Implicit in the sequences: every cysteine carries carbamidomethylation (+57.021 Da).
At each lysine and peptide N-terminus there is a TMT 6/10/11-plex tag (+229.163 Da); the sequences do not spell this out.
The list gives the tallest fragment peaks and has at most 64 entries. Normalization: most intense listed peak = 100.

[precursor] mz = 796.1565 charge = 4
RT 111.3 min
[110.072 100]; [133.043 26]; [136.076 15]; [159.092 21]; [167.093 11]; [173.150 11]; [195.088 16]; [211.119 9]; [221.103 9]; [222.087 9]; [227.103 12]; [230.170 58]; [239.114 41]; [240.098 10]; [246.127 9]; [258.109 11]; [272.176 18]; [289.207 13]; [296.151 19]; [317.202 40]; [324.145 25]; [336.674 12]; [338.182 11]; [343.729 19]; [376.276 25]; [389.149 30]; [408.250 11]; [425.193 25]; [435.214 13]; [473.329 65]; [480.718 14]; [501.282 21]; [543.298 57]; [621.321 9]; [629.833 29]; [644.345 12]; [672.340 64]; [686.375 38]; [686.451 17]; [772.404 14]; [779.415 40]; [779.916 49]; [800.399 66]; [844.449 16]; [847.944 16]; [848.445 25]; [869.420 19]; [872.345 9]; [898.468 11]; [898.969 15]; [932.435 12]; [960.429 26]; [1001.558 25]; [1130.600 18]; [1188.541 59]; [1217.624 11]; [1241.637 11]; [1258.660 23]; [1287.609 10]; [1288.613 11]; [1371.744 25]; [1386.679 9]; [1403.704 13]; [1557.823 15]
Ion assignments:
- immonium H, 110.072
- immonium C(cam), 133.043
- immonium W, 159.092
- internal TH-CO, 211.119
- internal TH-H2O, 221.103
- internal PE, 227.103
- tag ion, 230.170
- internal TH, 239.114
- internal EQ-H2O, 240.098
- internal EQ, 258.109
- a_1, 289.207
- internal HW-CO, 296.151
- b_1, 317.202
- internal HW, 324.145
- internal VTH, 338.182
- y_4²⁺, 343.729
- y_1, 376.276
- internal CLD, 389.149
- y_5²⁺, 408.250
- internal THW, 425.193
- y_2, 473.329
- y_7²⁺, 501.282
- b_3, 543.298
- y_9-NH3²⁺, 621.321
- y_9²⁺, 629.833
- a_4, 644.345
- b_4, 672.340
- y_10²⁺, 686.375
- y_4, 686.451
- a_5, 772.404
- y_11²⁺, 779.415
- y_11²⁺ M+1, 779.916
- b_5, 800.399
- y_12²⁺, 847.944
- y_12²⁺ M+1, 848.445
- y_13²⁺, 898.468
- y_13²⁺ M+1, 898.969
- a_6, 932.435
- b_6, 960.429
- y_7, 1001.558
- y_8, 1130.600
- b_8, 1188.541
- y_9-NH3, 1241.637
- y_9, 1258.660
- b_9, 1287.609
- b_9 M+1, 1288.613
- y_10, 1371.744
- b_10, 1386.679
- y_11, 1557.823
Possible peptides:
  SPEEQCLDVVTHWIQEGEEGRPK (0.99)
Molecular formula: C132[13C]8H219N35[15N]2O45S; Theoretical neutral mass: 3180.5916 Da; Backbone bonds with an ion: 18 of 22

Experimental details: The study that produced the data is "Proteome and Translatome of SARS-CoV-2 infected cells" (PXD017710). The analysed material came from Homo sapiens. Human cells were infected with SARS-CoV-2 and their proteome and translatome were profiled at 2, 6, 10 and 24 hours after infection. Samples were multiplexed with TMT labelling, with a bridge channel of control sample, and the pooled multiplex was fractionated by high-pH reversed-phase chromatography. The sample: run type: fraction series; material: cells; fraction: 3. The digestion used trypsin. These are HCD spectra acquired on Q Exactive HF.